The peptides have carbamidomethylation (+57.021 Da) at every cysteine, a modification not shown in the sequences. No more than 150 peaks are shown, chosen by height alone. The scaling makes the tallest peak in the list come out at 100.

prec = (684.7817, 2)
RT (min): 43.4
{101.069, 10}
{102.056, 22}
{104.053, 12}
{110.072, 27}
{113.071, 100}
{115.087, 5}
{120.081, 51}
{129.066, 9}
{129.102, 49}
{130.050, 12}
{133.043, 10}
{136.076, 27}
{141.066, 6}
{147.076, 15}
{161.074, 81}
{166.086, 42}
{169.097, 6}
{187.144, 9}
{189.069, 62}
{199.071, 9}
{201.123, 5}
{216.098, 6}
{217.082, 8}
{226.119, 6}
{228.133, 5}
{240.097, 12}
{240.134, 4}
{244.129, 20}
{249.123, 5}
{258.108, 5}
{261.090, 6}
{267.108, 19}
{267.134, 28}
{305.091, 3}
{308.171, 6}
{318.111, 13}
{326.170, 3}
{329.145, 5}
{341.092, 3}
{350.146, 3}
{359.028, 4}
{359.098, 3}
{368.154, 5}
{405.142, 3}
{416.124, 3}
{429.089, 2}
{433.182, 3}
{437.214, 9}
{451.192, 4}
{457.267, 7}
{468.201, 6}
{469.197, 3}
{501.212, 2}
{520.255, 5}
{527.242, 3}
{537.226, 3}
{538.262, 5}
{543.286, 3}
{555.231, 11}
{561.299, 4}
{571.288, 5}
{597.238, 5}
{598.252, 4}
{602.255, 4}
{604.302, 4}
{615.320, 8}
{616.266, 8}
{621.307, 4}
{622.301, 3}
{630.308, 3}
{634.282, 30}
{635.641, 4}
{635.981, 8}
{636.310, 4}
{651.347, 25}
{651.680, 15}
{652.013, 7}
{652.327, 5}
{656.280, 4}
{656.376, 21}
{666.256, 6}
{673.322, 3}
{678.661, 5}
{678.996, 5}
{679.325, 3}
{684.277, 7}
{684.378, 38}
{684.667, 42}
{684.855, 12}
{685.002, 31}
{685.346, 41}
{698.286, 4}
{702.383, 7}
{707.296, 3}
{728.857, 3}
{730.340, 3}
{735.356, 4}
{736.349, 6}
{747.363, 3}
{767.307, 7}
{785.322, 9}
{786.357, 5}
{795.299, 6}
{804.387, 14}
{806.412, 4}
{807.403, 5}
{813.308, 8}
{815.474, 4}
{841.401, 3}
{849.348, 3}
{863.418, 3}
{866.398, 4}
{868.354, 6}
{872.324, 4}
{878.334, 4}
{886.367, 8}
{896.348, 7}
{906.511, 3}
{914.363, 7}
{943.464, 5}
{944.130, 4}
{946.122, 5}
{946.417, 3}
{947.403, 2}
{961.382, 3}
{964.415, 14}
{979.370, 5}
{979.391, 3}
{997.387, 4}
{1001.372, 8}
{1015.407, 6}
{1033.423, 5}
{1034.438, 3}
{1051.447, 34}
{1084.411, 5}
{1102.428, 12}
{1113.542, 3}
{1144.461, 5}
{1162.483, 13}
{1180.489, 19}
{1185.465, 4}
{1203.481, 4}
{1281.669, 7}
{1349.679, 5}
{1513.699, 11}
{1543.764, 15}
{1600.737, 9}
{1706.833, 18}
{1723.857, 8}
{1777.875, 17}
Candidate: GMESCGIHETTF (prob. 0.99)
Mods: only the fixed ones
Molecular formula: C56H85N15O21S2
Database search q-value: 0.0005
Observed mass: 1367.549 Da
Fragment annotation:
- 102.056: immonium E
- 104.053: immonium M
- 110.072: immonium H
- 120.081: immonium F
- 133.043: immonium C(cam)
- 161.074: a2+
- 166.086: y1+
- 189.069: b2+
- 249.123: y2-H2O+
- 267.134: y2+
- 305.091: SCG internal
- 308.171: GIH internal
- 318.111: b3+
- 350.146: HET-H2O internal
- 368.154: HET internal
- 405.142: b4+
- 437.214: GIHE internal
- 468.201: CGIH internal
- 616.266: y5-H2O+
- 634.282: y5+
- 747.363: y6+
- 804.387: y7+
- 946.417: y8-H2O+
- 964.415: y8+
- 1001.372: b9+
- 1051.447: y9+
- 1084.411: b10-H2O+
- 1102.428: b10+
- 1162.483: y10-H2O+
- 1180.489: y10+
- 1185.465: b11-H2O+
- 1203.481: b11+

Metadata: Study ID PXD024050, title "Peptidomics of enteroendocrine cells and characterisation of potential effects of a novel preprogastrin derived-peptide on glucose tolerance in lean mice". Material from Mus musculus was analysed. Enzyme: none (no digestion step). The instrument in this experiment was Q Exactive.